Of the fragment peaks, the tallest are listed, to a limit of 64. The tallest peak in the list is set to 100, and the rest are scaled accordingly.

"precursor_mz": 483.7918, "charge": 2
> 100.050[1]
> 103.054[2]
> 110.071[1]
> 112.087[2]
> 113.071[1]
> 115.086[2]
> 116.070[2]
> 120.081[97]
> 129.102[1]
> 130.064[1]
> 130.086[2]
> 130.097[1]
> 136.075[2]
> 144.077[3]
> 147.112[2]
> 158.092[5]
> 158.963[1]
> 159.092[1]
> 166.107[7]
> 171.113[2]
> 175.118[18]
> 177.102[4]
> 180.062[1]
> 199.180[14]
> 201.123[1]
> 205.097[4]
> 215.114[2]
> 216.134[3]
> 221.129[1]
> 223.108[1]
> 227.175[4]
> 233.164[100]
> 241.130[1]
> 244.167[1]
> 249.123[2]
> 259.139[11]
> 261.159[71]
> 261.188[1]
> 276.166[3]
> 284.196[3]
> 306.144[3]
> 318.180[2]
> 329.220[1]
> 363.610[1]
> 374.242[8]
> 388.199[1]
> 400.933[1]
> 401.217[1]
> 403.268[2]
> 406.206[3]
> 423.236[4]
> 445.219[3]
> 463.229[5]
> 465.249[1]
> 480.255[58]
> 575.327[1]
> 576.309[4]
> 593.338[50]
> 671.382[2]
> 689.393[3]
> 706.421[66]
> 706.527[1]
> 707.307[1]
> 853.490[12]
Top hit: LFLIGFTR
ID confidence: high, 99%
Alternative assignments: none
Mods: none | Theoretical neutral mass: 965.5698 Da | Precursor error: -0.8 ppm | Cleavages seen: 7 of 7 | Protein: Small ribosomal subunit protein eS1 (RPS1, A0AAV5QIK4) | Observed mass: 965.569 Da | Order not fixed by the main ion series: none
Matched peaks: 175.118 y1; 276.166 y2; 423.236 y3; 480.255 y4; 593.338 y5; 706.421 y6; 853.490 y7; 261.159 b2; 374.242 b3; 158.092 y1-NH3; 259.139 y2-NH3; 406.206 y3-NH3; 463.229 y4-NH3; 575.327 y5-H2O; 576.309 y5-NH3; 689.393 y6-NH3; 233.164 a2; 171.113 internal IG; 177.102 internal GF-CO; 199.180 internal LI-CO; 205.097 internal GF; 221.129 internal FT-CO; 227.175 internal LI; 249.123 internal FT; 284.196 internal LIG; 306.144 internal GFT; 318.180 internal IGF; 112.087 immonium R-NH3; 120.081 immonium F

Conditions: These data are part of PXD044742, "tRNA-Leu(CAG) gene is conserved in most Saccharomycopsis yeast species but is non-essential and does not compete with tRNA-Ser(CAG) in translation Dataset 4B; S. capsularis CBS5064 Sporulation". The sample was sourced from Saccharomycopsis capsularis. Experimental condition: strain: CBS 5064; material: cells; treatment: sporulation conditions; medium: YM agar; time: 24 days at 25 °C. The proteins underwent trypsin digestion. Acquired on Q Exactive with HCD.